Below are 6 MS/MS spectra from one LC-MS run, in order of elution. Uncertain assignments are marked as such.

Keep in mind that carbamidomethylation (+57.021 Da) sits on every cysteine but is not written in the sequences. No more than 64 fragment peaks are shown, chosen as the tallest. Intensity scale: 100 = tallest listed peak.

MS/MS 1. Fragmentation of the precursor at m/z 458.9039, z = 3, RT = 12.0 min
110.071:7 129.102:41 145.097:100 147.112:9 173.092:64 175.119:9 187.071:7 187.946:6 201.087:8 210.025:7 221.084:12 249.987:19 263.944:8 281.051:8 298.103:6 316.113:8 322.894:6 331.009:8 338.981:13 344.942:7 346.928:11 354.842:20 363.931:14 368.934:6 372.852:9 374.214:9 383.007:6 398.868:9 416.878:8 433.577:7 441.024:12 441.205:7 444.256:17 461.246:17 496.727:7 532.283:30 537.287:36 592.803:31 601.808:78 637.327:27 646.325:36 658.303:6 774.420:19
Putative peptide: TAEGELKNASAQR (99%)
Mods: none | Intensity explained: 65%
Ions assigned:
a2: 145.097
b2: 173.092
y1: 175.119
int. EG: 187.071
int. AE: 201.087
int. EGE-H2O: 298.103
int. EGE: 316.113
y3: 374.214
y8++: 444.256
y4: 461.246
y5: 532.283
y10++: 537.287
y11-H2O++: 592.803
y11++: 601.808
y12++: 637.327
y6: 646.325
y7: 774.420

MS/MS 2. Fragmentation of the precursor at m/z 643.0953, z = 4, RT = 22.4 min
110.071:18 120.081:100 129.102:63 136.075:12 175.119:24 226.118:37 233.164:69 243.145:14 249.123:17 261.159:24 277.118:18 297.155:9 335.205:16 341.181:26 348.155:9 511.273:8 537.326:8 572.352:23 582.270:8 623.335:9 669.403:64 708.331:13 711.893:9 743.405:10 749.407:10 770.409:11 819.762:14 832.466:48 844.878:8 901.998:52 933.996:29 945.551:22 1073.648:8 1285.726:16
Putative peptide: IFEANKPM(+15.99)LSHPDKIYPGQVLR (90%)
Mods: oxidation on M8 | Intensity explained: 78%
Ions assigned:
immonium H: 110.071
immonium F: 120.081
immonium Y: 136.075
y1: 175.119
a2: 233.164
int. NK: 243.145
int. FE-CO: 249.123
b2: 261.159
int. FE: 277.118
y6++: 335.205
int. PDK: 341.181
int. FEA: 348.155
y9++: 537.326
y5: 572.352
int. PM(+15.99)LSH: 582.270
y6: 669.403
y12++: 711.893
y20+++: 770.409
y7: 832.466
y16-CH4SO++: 901.998
y16++: 933.996
y8: 945.551
y9: 1073.648
y11: 1285.726

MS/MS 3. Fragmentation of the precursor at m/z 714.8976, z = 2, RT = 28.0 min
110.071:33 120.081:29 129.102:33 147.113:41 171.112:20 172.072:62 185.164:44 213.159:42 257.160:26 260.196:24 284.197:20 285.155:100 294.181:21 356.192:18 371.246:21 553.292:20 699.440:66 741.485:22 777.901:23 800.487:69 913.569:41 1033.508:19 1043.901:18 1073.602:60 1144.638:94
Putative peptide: NGLACITPLSGVVK (99%)
Mods: only the fixed ones | Intensity explained: 65%
Ions assigned:
y1-H2O: 129.102
y1: 147.113
int. GL: 171.112
b2: 172.072
a3: 257.160
b3: 285.155
b4: 356.192
y7: 699.440
y8: 800.487
y9: 913.569
y10: 1073.602
y11: 1144.638

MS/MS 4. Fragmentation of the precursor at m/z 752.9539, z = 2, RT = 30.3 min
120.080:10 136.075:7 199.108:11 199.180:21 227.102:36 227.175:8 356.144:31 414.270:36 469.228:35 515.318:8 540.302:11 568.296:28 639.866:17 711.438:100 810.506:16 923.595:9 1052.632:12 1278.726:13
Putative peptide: IIPEELVPVTPLGK (50%) / LIPEELVPVTPLGK (50%)
I/L variants: identical fragment masses.
Ions assigned (top candidate):
int. TP: 199.108
a2: 199.180
int. PE: 227.102
b2: 227.175
int. PEE: 356.144
y4: 414.270
int. IPEE: 469.228
y5: 515.318
int. PEELV: 568.296
y12++: 639.866
y7: 711.438
y8: 810.506
y9: 923.595
y10: 1052.632
y12: 1278.726

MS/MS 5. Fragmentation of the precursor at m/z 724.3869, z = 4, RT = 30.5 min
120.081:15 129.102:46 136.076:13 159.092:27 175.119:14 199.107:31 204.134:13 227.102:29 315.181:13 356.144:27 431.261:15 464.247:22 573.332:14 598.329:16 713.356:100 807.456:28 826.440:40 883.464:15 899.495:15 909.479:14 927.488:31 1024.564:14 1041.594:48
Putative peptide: RVNLDDITPEEVASWKPGETILLNGK (90%)
Mods: none | Intensity explained: 86%
Ions assigned:
b2-NH3++: 120.081
y1-H2O: 129.102
immonium W: 159.092
int. TP: 199.107
y2: 204.134
int. PE: 227.102
int. WK: 315.181
int. PEE: 356.144
y4: 431.261
b8++: 464.247
b5: 598.329
b6: 713.356
b7: 826.440
a8: 899.495
b8-H2O: 909.479
b8: 927.488
y10-NH3: 1024.564
y10: 1041.594

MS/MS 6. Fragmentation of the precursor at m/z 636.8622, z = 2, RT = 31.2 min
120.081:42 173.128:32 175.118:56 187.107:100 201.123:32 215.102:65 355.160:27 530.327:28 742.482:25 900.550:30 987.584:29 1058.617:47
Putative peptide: DVASSAVLELIR (99%)
Mods: none | Intensity explained: 79%
Ions assigned:
y1: 175.118
a2: 187.107
b2: 215.102
b4-H2O: 355.160
y4: 530.327
y6: 742.482
y8: 900.550
y9: 987.584
y10: 1058.617

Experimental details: Metaproteomic analysis of biological traces recovered from historical garments to identify proteins from humans, microbes and other organisms. Thirteen textile samples were analysed. Sample details: material: biological traces on historical clothing; extract: SDS-PAGE single band, trypsin digest. The proteins were cleaved with trypsin. Measurements were performed with Orbitrap Astral as the instrument.